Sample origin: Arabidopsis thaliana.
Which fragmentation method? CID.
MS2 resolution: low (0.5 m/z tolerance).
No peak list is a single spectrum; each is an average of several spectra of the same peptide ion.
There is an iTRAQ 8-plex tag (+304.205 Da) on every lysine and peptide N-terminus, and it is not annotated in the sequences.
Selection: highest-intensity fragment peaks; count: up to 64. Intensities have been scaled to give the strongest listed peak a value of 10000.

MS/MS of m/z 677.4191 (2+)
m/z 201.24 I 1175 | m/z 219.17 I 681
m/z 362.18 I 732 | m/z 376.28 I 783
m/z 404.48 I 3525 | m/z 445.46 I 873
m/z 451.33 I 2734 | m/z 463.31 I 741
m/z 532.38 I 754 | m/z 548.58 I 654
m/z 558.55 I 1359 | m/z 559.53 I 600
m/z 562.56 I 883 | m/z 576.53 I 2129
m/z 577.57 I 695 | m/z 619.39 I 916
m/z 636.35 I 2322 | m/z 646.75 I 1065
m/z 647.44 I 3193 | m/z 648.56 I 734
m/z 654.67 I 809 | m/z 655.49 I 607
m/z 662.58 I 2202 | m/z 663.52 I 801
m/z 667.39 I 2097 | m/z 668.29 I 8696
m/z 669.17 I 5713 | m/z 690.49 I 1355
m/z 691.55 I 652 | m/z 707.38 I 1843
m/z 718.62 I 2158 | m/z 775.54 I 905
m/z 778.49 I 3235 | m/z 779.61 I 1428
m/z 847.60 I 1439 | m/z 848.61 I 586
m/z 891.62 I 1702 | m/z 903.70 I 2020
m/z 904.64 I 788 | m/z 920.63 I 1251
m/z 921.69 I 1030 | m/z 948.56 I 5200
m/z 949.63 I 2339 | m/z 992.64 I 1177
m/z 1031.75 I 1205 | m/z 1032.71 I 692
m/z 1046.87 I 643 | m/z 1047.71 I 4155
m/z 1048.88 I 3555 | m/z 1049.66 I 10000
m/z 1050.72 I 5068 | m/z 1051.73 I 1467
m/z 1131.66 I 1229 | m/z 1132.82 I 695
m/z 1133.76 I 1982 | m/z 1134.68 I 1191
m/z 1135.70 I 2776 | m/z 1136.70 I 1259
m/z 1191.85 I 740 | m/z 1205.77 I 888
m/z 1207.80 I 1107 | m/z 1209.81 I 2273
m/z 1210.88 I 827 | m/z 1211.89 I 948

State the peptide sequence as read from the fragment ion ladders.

Given a precursor m/z of 677.4191 and a charge of 2+, the neutral mass equals 1352.824 Da.

In the y series, reading runs from the C-terminus and begins at water plus a proton (19.018):
y1 451.33: +432.31 = K(+304.21)
y3 636.35: +185.02 = perhaps A + N, or G + Q (order unknown)
y4 707.38: +71.03 = A
y5 778.49: +71.11 = A
y6 891.62: +113.13 = L/I
y7 992.64: +101.02 = T
Last y ion to whole peptide (MH+): 361.19 = G with the terminal +304.21

For the b series, read from the N-terminus and start from a proton (1.007):
b1 362.18: +361.17 = G with the terminal +304.21
b2 463.31: +101.13 = T
b3 576.53: +113.22 = L/I
b4 647.44: +70.91 = A
b5 718.62: +71.18 = A
b6 775.54: +56.92 = G
b7 903.70: +128.16 = Q
Whole peptide (MH+, less water) minus the last b ion: 432.12 = K(+304.21)

Assigned peptide GTIAAGQK, theoretical mass 1352.824 Da. The masses do not tell L from I, so that choice is not read from the ladders.

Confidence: 0.99
Labelled peaks: b1 362.18; b2-18 445.46; y1 451.33; b2 463.31; a3 548.58; b3-18 558.55; b3-18 iso1 559.53; b3 576.53; b3 iso1 577.57; y3-17 or a4 619.39; y3 636.35; b4 647.44; b4 iso1 648.56; parent-18^2 668.29; y4-17 or a5 690.49; y4 707.38; b5 718.62; b6 775.54; y5 778.49; y5 iso1 779.61; y6 891.62; b7 903.70; b7 iso1 904.64; y7 992.64